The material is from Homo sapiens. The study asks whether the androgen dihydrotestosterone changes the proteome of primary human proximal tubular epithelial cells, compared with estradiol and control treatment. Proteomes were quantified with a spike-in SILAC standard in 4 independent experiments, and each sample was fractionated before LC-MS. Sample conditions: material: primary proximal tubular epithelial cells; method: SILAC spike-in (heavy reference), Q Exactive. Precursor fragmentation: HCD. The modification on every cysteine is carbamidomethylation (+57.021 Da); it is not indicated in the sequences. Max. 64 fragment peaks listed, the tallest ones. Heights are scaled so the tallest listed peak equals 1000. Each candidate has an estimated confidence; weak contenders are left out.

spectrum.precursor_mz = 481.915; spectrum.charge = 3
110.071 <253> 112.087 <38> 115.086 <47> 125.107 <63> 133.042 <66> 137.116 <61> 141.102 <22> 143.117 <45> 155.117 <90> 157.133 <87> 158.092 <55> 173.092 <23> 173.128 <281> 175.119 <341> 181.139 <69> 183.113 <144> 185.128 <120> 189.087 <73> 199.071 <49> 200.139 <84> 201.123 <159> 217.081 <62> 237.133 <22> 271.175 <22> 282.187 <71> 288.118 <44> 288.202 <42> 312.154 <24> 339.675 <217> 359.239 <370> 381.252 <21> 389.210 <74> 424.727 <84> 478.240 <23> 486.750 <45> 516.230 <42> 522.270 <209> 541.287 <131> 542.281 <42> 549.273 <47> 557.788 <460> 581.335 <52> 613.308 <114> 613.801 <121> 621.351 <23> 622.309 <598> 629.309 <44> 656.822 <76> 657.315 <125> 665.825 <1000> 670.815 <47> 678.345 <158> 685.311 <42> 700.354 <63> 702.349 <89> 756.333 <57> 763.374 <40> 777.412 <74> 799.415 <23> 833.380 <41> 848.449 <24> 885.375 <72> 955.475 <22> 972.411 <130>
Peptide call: LSEAANRNNDALR 99%
Modifications: none
Bond coverage: 9 of 12
Organism: Homo sapiens
Precursor neutral mass: 1442.723 Da
Matched peaks:
immonium R-NH3 112.087
AL-CO internal 157.133
y1-NH3 158.092
a2 173.128
y1 175.119
b2-H2O 183.113
AL internal 185.128
SE-CO internal 189.087
SE-H2O internal 199.071
b2 201.123
SE internal 217.081
y2-NH3 271.175
SEA internal 288.118
y2 288.202
b3-H2O 312.154
y3 359.239
y8-NH3 2+ 478.240
y8 2+ 486.750
y9 2+ 522.270
y10-NH3 2+ 549.273
y10 2+ 557.788
y11-H2O 2+ 613.308
y11-NH3 2+ 613.801
y11 2+ 622.309
y12-H2O 2+ 656.822
y12-NH3 2+ 657.315
y12 2+ 665.825
y6 702.349
y8-NH3 955.475